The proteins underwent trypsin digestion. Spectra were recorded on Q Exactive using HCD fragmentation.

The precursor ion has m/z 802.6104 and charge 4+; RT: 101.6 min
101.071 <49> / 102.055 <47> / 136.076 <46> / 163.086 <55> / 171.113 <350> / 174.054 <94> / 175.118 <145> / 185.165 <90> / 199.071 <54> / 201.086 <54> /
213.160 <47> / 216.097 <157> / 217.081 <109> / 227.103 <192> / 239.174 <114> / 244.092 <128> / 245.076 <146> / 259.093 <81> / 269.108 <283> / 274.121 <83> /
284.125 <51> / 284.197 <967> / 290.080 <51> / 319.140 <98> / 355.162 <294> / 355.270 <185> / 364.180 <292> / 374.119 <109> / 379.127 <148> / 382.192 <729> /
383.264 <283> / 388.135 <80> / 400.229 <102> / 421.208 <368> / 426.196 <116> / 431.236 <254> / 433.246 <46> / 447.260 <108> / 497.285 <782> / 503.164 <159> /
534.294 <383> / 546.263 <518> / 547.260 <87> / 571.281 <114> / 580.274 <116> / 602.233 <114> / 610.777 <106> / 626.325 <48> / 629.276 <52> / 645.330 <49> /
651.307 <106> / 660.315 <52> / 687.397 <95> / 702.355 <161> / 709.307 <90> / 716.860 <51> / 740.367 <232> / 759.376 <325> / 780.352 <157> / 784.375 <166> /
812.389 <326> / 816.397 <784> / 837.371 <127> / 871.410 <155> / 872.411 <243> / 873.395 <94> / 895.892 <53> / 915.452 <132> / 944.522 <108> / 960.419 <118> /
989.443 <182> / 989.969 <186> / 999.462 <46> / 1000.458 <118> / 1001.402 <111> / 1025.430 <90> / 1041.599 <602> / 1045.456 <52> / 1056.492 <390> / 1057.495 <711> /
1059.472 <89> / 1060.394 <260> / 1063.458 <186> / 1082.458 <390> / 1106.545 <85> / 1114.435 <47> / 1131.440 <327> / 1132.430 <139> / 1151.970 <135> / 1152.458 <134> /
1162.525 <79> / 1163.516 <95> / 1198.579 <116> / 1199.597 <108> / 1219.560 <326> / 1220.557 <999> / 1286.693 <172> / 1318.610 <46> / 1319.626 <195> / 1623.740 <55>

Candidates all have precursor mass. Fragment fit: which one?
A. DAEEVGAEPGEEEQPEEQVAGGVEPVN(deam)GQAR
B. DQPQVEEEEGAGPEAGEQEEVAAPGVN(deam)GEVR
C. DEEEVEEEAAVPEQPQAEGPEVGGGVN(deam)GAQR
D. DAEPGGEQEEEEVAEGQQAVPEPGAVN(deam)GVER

Candidate C: DEEEVEEEAAVPEQPQAEGPEVGGGVN(deam)GAQR. Matched b and y ions by option: 5 for A, 2 for B, 17 for C and 1 for D.

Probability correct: 0.98
Matched peaks: 816.397 y9 | 546.263 y5 | 1131.440 b10 | 812.389 y17 2+ | 759.376 y8 | 355.162 PEQ internal | 1060.394 b9 | 431.236 y4 | 702.355 y7 | 503.164 b4 | 245.076 b2 | 175.118 y1 | 915.452 y10 | 244.092 N(deam)GA internal | 580.274 PEQPQ internal | 1198.579 y13 | 426.196 PQAE internal | 571.281 y12 2+ | 602.233 b5 | 217.081 a2 | 374.119 b3 | 651.307 PEQPQA internal | 388.135 EEE internal | 284.125 EGP internal | 645.330 y6 | 101.071 imm(Q) | 102.055 imm(E)